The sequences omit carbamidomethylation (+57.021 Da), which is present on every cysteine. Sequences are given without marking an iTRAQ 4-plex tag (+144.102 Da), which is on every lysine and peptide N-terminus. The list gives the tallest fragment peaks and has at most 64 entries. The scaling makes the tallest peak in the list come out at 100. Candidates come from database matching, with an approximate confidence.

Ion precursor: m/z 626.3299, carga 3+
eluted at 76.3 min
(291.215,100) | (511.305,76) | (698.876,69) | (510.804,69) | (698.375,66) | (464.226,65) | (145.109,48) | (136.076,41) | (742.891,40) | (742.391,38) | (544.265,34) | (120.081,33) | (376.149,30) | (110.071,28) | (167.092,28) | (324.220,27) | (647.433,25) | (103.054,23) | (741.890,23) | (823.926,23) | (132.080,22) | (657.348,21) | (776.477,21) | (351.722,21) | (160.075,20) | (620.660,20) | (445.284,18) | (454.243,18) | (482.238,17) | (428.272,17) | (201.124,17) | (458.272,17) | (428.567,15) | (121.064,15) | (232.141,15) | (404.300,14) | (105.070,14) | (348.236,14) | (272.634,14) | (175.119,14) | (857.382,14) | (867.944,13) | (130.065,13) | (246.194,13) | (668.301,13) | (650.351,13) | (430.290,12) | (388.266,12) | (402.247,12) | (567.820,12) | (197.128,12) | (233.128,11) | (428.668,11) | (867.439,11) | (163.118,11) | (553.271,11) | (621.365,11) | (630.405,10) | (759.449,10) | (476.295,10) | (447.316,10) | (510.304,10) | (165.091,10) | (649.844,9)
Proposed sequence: SYSPYDMLESIRK (very strong)
Mods: only the fixed ones; Elemental formula: C78[13C]6H133N19[15N]2O25S; Monoisotopic mass: 1875.9644 Da; Error: +1.8 ppm; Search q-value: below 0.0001; Order taken from the database: Y5-D6, S10-I11
Assignments: 291.215 (y1+) | 447.316 (y2+) | 647.433 (y4+) | 324.220 (y4++) | 776.477 (y5+) | 445.284 (y6++) | 510.804 (y7++) | 649.844 (y9++) | 698.375 (y10++) | 741.890 (y11++) | 232.141 (b1+) | 482.238 (b3+) | 857.382 (b6+) | 430.290 (y2-NH3+) | 630.405 (y4-NH3+) | 759.449 (y5-NH3+) | 464.226 (b3-H2O+) | 454.243 (a3+) | 376.149 (int PYD) | 136.076 (imm Y) | 145.109 (cleaved tag) | 511.305 (y7++ iso1) | 650.351 (y9++ iso1) | 698.876 (y10++ iso1) | 742.391 (y11++ iso1) | 742.891 (y11++ iso2)

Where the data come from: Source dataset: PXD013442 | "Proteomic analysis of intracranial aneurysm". Derived from Homo sapiens. The sample: material: brain vessel tissue; groups in itraq mix: control and three intracranial aneurysm subgroups (pooled). Proteins were digested with trypsin. How were the spectra acquired? On LTQ Orbitrap, using HCD.